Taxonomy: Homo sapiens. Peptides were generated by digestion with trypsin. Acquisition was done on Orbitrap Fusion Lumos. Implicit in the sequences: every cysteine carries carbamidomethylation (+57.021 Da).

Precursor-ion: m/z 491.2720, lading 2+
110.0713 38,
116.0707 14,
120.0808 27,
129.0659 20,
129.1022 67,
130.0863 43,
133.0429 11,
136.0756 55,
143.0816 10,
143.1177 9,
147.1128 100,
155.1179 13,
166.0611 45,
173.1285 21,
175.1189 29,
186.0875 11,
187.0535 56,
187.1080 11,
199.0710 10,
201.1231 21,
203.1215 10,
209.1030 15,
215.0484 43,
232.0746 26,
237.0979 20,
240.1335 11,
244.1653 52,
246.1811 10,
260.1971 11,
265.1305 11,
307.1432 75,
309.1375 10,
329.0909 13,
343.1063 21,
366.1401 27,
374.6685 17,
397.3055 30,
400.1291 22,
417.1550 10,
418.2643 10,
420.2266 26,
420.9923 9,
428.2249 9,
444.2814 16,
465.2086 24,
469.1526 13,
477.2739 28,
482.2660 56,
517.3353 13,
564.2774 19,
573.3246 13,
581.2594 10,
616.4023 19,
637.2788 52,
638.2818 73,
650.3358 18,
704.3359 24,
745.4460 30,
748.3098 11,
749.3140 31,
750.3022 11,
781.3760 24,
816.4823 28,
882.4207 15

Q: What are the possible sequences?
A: (fo)-HAEVVASIK (prob. 0.90)

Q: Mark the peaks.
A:
  110.0713 imm. H
  129.1022 y1-H2O
  130.0863 y1-NH3
  147.1128 y1
  166.0611 b1
  201.1231 y4-NH3 2+
  209.1030 a2
  237.0979 b2
  260.1971 y2
  366.1401 b3
  418.2643 y4
  465.2086 b4
  482.2660 parent-H2O 2+
  517.3353 y5
  564.2774 b5
  616.4023 y6
  704.3359 b7-H2O
  745.4460 y7
  816.4823 y8

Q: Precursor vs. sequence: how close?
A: The theoretical value, m/z 491.2718, yields a relative error of +0.4 ppm.